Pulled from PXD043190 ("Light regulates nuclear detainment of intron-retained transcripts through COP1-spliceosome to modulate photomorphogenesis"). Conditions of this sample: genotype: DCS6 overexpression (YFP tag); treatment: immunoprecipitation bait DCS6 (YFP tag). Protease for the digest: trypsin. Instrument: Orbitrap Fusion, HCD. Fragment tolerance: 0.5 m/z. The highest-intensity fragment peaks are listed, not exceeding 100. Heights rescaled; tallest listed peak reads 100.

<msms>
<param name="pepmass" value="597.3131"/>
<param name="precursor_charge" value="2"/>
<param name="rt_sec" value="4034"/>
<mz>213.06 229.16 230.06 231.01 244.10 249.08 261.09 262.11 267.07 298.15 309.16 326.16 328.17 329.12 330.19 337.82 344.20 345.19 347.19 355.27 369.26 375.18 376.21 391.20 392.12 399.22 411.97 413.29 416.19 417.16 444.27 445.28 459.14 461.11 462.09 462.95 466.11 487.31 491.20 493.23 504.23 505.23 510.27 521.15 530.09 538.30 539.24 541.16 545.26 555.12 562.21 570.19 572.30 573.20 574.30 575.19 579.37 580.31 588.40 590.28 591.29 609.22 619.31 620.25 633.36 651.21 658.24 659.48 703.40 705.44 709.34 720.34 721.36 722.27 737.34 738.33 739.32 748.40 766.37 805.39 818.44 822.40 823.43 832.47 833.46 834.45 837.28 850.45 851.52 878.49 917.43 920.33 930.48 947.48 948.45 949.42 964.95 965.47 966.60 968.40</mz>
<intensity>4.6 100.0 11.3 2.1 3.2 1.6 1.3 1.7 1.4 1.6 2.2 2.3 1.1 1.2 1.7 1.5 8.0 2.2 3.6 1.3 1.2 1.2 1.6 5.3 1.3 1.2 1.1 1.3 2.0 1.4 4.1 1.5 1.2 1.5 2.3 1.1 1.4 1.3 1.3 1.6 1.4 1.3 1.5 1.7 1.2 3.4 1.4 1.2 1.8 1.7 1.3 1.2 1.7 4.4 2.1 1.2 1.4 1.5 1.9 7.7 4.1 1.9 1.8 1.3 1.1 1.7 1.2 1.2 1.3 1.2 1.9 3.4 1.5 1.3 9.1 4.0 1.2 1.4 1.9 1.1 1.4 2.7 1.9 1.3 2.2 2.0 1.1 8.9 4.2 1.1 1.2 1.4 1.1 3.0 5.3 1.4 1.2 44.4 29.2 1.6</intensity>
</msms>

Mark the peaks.
| m/z | ion |
|---|---|
| 229.16 | y2 |
| 344.20 | y3 |
| 347.19 | b3 |
| 590.28 | b5 |
| 737.34 | b6 |
| 850.45 | b7 |
| 965.47 | b8 |
| 326.16 | y3-18 |
| 444.27 | b4-17 |
| 573.20 | b5-17 |
| 720.34 | b6-17 |
| 833.46 | b7-17 |
| 947.48 | b8-18 |
| 948.45 | b8-17 |
| 445.28 | b4-17+i |
| 574.30 | b5-17+i |
| 721.36 | b6-17+i |
| 738.33 | b6+i |
| 851.52 | b7+i |
| 949.42 | b8-17+i |
| 966.60 | b8+i |

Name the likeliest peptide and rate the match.
KAFNEFLDPL (prob. 99%)